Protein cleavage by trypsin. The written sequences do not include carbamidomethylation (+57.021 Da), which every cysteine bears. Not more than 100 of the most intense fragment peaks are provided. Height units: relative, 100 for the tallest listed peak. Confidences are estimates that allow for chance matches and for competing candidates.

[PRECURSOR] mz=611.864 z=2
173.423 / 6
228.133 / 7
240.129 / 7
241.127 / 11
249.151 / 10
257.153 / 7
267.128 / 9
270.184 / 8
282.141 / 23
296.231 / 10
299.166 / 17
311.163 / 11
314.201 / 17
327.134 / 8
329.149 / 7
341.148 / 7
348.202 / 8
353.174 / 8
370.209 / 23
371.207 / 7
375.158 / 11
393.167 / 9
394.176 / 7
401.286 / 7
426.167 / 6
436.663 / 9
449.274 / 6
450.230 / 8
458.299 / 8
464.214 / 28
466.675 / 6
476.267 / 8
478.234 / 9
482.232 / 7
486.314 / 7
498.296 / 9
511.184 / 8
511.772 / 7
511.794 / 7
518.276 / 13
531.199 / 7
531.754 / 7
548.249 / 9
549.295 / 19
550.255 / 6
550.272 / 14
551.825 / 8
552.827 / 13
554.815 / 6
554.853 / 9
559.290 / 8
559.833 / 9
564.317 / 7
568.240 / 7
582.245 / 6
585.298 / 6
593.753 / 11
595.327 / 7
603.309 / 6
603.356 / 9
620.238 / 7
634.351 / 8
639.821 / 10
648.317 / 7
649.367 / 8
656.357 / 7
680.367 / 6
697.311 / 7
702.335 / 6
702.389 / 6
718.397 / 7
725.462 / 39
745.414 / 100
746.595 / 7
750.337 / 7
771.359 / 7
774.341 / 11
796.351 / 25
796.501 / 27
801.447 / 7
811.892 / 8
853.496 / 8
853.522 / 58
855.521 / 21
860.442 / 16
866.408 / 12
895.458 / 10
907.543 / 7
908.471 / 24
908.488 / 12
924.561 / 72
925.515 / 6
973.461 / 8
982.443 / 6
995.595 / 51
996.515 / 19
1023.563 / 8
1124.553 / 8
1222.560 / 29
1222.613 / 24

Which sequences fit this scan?
NLAAGANPIILR (0.99)

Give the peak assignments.
924.561: y9; 853.522: y8; 995.595: y10; 725.462: y6; 796.501: y7; 282.141: b3-NH3; 370.209: b4; 299.166: b3; 603.356: parent-NH3²⁺; 498.296: y10²⁺; 907.543: y9-NH3; 401.286: y3; 228.133: b2

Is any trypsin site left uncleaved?
Zero.

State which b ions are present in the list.
b2, b3 and b4.

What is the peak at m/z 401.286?
The peak at m/z 401.286 is y3: the last 3 residues (ILR), charge 1+.